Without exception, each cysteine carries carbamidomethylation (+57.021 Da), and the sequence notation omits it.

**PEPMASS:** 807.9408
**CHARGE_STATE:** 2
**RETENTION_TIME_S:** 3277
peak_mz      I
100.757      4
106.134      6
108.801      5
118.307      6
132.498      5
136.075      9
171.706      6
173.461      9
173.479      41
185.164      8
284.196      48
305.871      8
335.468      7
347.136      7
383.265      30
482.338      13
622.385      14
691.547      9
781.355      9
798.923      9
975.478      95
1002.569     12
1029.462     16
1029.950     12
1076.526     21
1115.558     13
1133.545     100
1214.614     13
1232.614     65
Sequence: GLLVVGTPLSWEESK
Estimated confidence: 0.90
Error: +0.4 ppm
Bonds covered: 5 of 14
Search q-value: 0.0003
Protein: Glutamate--cysteine ligase (gcs1, B6JX60)
Residues: 2-16
Organism: Schizosaccharomyces japonicus
Precursor neutral mass: 1613.867 Da
Stretches of unproven order: G1-L3, P8-K15
Fragment annotation:
- 975.48: y8
- 1076.53: y9
- 1133.55: y10
- 1232.61: y11
- 284.20: b3
- 383.27: b4
- 482.34: b5
- 1214.61: y11-H2O
- 622.39: b7-H2O

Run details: Taxonomy: Schizosaccharomyces japonicus. The sample: material: vegetative cells; genotype: Pab2-TurboID fusion; treatment: bait: Pab2-TurboID proximity labeling; extract: streptavidin enrichment of biotinylated proteins. Digestion protease: trypsin. The spectra come from Orbitrap Fusion, and fragmentation was by HCD.